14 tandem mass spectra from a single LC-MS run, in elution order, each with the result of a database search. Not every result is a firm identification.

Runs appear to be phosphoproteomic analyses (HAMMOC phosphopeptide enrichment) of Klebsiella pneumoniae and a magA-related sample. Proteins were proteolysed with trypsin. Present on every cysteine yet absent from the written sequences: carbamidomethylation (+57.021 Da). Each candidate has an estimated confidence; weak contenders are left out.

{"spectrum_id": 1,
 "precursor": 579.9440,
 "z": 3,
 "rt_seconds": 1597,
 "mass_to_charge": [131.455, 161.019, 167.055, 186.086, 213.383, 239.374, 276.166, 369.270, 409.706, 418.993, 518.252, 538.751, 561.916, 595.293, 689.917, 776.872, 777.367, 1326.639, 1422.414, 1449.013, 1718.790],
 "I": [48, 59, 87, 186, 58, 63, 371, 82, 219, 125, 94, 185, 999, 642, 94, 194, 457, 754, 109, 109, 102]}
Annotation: 276.166 [y2]; 409.706 [y6 2+]; 538.751 [y8 2+]; 595.293 [y9 2+]; 1326.639 [y10]; 776.872 [y12 2+]; 518.252 [y12 3+]; 186.086 [b2]
Call: ANPEHLEEQREETR, high, 90%
Elemental formula: C70H112N24O28; Calculated monoisotopic mass: 1736.8078 Da; Error: +1.4 ppm

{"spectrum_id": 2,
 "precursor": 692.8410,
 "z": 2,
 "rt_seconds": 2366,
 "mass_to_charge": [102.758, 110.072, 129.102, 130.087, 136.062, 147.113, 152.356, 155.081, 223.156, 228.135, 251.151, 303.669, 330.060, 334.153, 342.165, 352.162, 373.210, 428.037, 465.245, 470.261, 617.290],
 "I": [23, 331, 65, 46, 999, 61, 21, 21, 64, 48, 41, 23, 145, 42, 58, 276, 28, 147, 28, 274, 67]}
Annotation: 147.113 [y1]; 373.210 [y3]; 470.261 [y4]; 352.162 [b3]; 465.245 [b4]; 129.102 [y1-H2O]; 130.087 [y1-NH3]; 334.153 [b3-H2O]; 110.072 [H immonium]
Call: DVHIEGYTPPEK, high, 90%
Elemental formula: C62H93N15O21; Calculated monoisotopic mass: 1383.6670 Da; Error: +0.3 ppm

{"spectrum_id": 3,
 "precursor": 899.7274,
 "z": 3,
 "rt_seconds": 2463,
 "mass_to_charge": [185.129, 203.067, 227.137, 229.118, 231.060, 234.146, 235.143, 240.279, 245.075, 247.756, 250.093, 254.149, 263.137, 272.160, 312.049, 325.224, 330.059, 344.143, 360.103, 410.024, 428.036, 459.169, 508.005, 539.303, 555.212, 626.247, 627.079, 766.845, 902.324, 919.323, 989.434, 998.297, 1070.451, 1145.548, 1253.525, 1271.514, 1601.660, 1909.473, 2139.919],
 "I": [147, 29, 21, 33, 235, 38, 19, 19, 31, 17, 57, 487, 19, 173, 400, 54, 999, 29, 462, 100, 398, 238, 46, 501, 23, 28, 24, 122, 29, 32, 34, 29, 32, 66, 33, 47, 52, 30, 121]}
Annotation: 539.303 [y4]; 1145.548 [y9]; 766.845 [y13 2+]; 2139.919 [y18]; 1070.451 [y18 2+]; 231.060 [b2]; 360.103 [b3]; 459.169 [b4]; 1253.525 [b22-NH3 2+]; 203.067 [a2]; 344.143 [internal DEV]
Call: DDEVVYVETDNTGDDRYGDHQVR, high, 90%
Elemental formula: C111H165N33O46; Calculated monoisotopic mass: 2696.1586 Da; Error: +0.6 ppm

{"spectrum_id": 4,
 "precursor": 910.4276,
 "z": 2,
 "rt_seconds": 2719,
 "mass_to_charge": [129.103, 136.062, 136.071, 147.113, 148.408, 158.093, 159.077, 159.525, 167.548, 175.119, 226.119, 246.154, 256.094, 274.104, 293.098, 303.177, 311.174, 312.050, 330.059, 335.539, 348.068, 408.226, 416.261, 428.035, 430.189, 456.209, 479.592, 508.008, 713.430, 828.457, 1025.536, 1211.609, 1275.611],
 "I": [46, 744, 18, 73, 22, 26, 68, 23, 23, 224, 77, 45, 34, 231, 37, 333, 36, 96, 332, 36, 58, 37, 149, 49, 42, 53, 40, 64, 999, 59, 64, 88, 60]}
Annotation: 175.119 [y1]; 246.154 [y2]; 303.177 [y3]; 416.261 [y4]; 713.430 [y7]; 828.457 [y8]; 1275.611 [y12]; 159.077 [b2]; 274.104 [b3]; 158.093 [y1-NH3]; 1025.536 [y10-CH4SO]; 1211.609 [y12-CH4SO]; 256.094 [b3-H2O]
Call: SADASLADM[+15.9949]NDPSLIGAR, very high, 99%
Elemental formula: C73H122N22O30S; Calculated monoisotopic mass: 1818.8418 Da; Error: -0.6 ppm

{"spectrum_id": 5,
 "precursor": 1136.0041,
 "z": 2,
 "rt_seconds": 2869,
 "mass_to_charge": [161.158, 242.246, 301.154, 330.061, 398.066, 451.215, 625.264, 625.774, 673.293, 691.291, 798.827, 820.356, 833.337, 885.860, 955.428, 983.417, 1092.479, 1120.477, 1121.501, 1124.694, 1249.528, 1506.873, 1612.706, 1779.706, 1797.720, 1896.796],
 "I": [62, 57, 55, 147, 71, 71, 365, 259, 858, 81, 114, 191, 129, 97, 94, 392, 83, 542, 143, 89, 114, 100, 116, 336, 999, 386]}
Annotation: 673.293 [b6]; 820.356 [b7]; 983.417 [b8]; 1120.477 [b9]; 1249.528 [b10]; 625.264 [b10 2+]; 798.827 [b13 2+]; 1797.720 [b15]; 1896.796 [b16]; 833.337 [b14-H2O 2+]; 1779.706 [b15-H2O]; 955.428 [a8]; 301.154 [internal SNV]
Call: TREGNDFYHEMTDSNVIDK, low, 45%; alternatively TREGNDFYHEMTDSNVLDK, low, 45%
These differ only by I and L, which have the same mass.

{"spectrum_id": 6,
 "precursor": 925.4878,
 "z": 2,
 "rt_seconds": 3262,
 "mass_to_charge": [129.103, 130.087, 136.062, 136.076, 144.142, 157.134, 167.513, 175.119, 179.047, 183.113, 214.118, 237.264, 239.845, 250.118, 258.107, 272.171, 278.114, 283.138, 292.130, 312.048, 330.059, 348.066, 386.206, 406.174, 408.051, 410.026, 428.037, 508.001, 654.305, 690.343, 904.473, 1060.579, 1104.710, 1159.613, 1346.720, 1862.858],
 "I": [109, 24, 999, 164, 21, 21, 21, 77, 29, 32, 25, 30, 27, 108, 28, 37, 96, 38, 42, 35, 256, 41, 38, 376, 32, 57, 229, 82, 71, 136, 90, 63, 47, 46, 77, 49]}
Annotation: 690.343 [y6]; 904.473 [y8]; 1060.579 [y10]; 278.114 [b2]; 406.174 [b3]; 129.103 [y1-H2O]; 130.087 [y1-NH3]; 386.206 [y3-NH3]; 250.118 [a2]; 136.076 [Y immonium]
Call: NYQVSVVGVTISAEQQK, high, 90%
Elemental formula: C80H132N22O28; Calculated monoisotopic mass: 1848.9581 Da; Error: +1.6 ppm

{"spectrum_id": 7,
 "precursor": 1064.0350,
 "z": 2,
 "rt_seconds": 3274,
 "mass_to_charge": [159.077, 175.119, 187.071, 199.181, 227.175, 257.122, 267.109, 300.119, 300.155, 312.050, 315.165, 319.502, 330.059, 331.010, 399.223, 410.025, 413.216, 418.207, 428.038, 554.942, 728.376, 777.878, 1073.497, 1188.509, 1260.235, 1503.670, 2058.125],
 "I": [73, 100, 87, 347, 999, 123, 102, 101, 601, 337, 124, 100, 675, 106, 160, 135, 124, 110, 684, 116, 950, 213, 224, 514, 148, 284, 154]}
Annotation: 413.216 [y3]; 728.376 [y6]; 1073.497 [y9]; 1188.509 [y10]; 227.175 [b2]; 199.181 [a2]; 159.077 [internal GE-CO]; 187.071 [internal GE]; 267.109 [internal HE]; 300.155 [internal IGE]; 399.223 [internal IGEV]
Call: ILIGEVTNVDESEPFAHEK, high, 90%
Elemental formula: C94H147N23O33; Calculated monoisotopic mass: 2126.0532 Da; Error: +1.1 ppm

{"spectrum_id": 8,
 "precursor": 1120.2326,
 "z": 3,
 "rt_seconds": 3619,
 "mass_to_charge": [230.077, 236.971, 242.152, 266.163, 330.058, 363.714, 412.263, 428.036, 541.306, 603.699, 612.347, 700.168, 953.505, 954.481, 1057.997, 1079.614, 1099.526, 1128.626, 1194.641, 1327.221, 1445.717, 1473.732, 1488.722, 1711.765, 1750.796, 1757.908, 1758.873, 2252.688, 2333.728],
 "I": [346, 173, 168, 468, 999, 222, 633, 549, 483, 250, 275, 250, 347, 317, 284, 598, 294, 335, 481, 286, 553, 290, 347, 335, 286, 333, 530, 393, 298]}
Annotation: 412.263 [y3]; 541.306 [y4]; 612.347 [y5]; 953.505 [y8]; 1194.641 [y10]; 1445.717 [y12]; 1757.908 [y15]
Call: GENDSGSTEVQVALLTAQINHLQGHFAEHKK, low, 40%; alternatively DANDTGSTDVQVALLTAQINHLQGHFAEHKK, very low, 20%
Different peptides fit this precursor.

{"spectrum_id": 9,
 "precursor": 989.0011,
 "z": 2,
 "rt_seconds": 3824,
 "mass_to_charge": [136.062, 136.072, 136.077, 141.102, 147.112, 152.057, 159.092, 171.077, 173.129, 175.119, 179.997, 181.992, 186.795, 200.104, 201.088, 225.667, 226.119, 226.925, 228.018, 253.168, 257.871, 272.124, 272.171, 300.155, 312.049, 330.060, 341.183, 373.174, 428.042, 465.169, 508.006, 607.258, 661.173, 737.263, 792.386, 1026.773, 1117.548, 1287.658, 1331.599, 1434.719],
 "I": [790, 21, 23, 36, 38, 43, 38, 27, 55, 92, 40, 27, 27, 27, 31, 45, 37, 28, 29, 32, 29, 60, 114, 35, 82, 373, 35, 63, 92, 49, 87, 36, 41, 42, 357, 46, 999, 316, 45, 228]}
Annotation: 175.119 [y1]; 792.386 [y7]; 1117.548 [y10]; 1287.658 [y12]; 1434.719 [y13]; 226.119 [b3-H2O]; 201.088 [internal AE]; 272.124 [internal AAE]; 300.155 [internal AEV]; 373.174 [internal TAAE]
Call: ATAAEVFGLPLDSVSSEQR, high, 90%
Elemental formula: C85H137N23O31; Calculated monoisotopic mass: 1975.9851 Da; Error: +1.3 ppm

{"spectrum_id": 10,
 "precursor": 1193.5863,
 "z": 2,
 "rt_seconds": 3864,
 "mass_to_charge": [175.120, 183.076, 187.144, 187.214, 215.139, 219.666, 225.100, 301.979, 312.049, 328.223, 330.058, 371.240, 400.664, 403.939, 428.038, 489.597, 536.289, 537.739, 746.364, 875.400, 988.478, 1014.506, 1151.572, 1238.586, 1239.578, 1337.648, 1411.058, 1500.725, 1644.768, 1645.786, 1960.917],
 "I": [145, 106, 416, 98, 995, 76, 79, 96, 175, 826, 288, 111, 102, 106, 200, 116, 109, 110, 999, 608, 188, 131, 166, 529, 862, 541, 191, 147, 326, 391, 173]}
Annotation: 175.120 [y1]; 371.240 [y3]; 746.364 [y7]; 875.400 [y8]; 988.478 [y9]; 1151.572 [y10]; 1238.586 [y11]; 1337.648 [y12]; 1500.725 [y13]; 1644.768 [y15]; 215.139 [b2]; 328.223 [b3]; 187.144 [a2]
Call: TILVADEGSYVSYIEGCSAPVR, very high, 99%
Elemental formula: C104H164N26O36S; Calculated monoisotopic mass: 2385.1522 Da; Error: +2.4 ppm

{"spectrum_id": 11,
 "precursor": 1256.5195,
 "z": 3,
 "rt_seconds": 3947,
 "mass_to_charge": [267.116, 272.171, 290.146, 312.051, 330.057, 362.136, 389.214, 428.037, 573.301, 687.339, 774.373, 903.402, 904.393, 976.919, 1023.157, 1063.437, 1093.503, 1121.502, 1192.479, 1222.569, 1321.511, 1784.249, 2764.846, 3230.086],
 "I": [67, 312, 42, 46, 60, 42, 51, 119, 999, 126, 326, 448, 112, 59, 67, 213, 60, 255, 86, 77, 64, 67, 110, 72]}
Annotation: 290.146 [y2]; 389.214 [y3]; 573.301 [y5]; 687.339 [y6]; 774.373 [y7]; 1063.437 [y9]; 1192.479 [y10]; 1321.511 [y11]; 903.402 [b8]; 1121.502 [b10]; 1222.569 [b11]; 1093.503 [a10]
Call: RVDTCAAEFATDTAYMYSTYEEECESNPSVDR, high, 90%
Elemental formula: C156H231N41O62S3; Calculated monoisotopic mass: 3766.5345 Da; Error: +0.6 ppm

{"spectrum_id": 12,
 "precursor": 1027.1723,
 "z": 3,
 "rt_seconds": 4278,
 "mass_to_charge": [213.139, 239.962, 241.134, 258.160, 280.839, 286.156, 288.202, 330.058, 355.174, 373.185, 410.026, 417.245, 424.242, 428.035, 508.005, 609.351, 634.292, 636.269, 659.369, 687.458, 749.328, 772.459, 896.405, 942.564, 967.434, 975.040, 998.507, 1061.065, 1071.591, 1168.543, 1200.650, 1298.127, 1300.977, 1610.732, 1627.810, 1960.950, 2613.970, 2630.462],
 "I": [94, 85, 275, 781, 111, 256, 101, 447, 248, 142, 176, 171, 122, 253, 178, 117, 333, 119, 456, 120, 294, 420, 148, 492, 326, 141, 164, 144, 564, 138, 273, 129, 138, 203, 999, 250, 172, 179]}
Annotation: 288.202 [y2]; 417.245 [y3]; 659.369 [y5]; 772.459 [y6]; 942.564 [y8]; 1071.591 [y9]; 1200.650 [y10]; 1627.810 [y14]; 1960.950 [y17]; 286.156 [b2]; 373.185 [b3]; 355.174 [b3-H2O]; 258.160 [a2]
Call: WVSLPGEGGHVDFAPNSEEEGIILEELR, high, 90%
Elemental formula: C137H207N35O46; Calculated monoisotopic mass: 3078.4934 Da; Error: +0.5 ppm

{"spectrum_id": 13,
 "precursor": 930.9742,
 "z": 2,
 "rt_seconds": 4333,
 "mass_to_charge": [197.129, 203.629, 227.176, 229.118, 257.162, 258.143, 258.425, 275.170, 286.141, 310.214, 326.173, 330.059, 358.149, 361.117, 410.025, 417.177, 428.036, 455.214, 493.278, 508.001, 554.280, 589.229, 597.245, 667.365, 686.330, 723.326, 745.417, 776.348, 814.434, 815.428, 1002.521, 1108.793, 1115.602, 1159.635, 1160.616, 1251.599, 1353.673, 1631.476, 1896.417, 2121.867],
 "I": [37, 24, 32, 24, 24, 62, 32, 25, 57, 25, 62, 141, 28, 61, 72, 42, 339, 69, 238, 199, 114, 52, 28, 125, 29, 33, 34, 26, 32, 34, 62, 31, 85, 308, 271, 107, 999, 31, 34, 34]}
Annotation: 275.170 [y2]; 493.278 [y4]; 1159.635 [y10]; 361.117 [b4]; 589.229 [b6]; 257.162 [y2-H2O]; 258.143 [y2-NH3]
Call: GDMGVEIPVEEVIFAQK, high, 90%
Elemental formula: C83H133N19O27S; Calculated monoisotopic mass: 1859.9339 Da; Error: -0.0 ppm

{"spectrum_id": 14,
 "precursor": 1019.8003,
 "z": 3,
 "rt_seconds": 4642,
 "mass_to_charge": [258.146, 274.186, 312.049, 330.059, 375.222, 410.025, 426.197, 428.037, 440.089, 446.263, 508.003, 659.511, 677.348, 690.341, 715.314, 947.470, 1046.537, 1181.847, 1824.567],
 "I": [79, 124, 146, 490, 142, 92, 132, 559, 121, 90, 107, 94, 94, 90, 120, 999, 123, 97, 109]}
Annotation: 375.222 [y3]; 446.263 [y4]; 690.341 [y6]; 947.470 [y9]; 1046.537 [y10]; 258.146 [y2-H2O]; 426.197 [internal PEQA]
Call: GIMEGEYDHLPEQAFYMVGSIDEAVEK, low, 60%